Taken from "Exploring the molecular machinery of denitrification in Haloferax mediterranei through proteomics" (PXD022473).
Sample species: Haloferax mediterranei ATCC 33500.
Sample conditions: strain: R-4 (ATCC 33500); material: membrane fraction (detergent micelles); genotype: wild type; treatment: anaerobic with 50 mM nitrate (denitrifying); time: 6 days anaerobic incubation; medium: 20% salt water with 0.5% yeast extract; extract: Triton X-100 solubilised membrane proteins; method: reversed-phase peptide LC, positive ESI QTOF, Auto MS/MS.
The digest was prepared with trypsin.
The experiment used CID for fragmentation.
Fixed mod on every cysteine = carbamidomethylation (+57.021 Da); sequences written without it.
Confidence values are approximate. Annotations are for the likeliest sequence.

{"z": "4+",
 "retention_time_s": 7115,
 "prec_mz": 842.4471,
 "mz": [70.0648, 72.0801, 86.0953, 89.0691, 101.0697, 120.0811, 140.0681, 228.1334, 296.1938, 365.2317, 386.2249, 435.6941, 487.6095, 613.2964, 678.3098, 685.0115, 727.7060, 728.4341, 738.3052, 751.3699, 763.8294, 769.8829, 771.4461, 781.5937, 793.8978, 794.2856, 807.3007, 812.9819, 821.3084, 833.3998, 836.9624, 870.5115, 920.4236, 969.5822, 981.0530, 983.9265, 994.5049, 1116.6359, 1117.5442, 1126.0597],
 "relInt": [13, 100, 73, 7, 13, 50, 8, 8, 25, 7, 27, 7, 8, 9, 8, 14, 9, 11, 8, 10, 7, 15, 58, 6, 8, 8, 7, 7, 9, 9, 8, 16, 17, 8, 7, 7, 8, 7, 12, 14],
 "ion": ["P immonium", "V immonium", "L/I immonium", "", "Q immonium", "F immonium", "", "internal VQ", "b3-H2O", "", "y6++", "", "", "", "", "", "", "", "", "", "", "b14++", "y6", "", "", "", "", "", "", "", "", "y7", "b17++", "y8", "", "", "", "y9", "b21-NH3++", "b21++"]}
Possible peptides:
* ISIPDAERDALDIEEGDLVQAFVVPIK(+43.01)QSR	40%
Precursor neutral mass: 3365.759 Da